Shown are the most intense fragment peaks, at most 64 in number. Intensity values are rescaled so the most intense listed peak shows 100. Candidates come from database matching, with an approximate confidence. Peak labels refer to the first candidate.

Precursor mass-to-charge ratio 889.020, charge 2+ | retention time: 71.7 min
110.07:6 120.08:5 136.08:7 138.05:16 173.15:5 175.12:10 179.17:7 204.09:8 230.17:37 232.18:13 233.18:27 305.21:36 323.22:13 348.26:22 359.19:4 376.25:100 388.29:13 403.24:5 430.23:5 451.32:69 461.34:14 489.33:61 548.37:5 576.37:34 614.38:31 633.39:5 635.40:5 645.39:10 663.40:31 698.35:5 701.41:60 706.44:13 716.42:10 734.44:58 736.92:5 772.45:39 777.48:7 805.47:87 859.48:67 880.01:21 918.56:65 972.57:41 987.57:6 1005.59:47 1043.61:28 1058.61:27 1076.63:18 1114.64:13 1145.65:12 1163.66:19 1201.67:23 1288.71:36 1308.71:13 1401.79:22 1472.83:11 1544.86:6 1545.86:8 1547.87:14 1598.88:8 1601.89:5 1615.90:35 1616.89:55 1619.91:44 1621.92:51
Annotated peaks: y1 +K(tmtpro) at 451.32, y2 +Y at 614.38, y3 +S at 701.41, y4 +A at 772.45, y5 +S at 859.48, y6 +L at 972.57, y7 +A at 1043.61, y8 +A at 1114.64, y9 +S at 1201.67, y10 +S at 1288.71, y11 +I at 1401.79, b1 +(tmtpro)-A at 376.25, b2 +I at 489.33, b3 +S at 576.37, b4 +S at 663.40, b5 +A at 734.44, b6 +A at 805.47, b7 +L at 918.56, b8 +S at 1005.59, b9 +A at 1076.63, b10 +S at 1163.66, b4-H2O at 645.39, b5-H2O at 716.42, b9-H2O at 1058.61, b10-H2O at 1145.65, b11-H2O at 1308.71, a1 at 348.26, a2 at 461.34, a3 at 548.37, a4 at 635.40, a5 at 706.44, a6 at 777.48, precursor-H2O^2 at 880.01, ISSA internal at 359.19, immonium Y at 136.08, whole tag at 305.21
Interpretation: (tmtpro)-AISSAALSASYK(tmtpro)
Probability correct: 99%
Formula: C67[13C]14H135N15[15N]4O24
Share of listed intensity explained: 73%
Source protein: Apolipoprotein B-100 (APOB, P04114)
Measured neutral mass: 1776.025 Da

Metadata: Source organism: Homo sapiens. Proteolysis: trypsin. Fragment spectra were generated by HCD and measured on Orbitrap Exploris 480.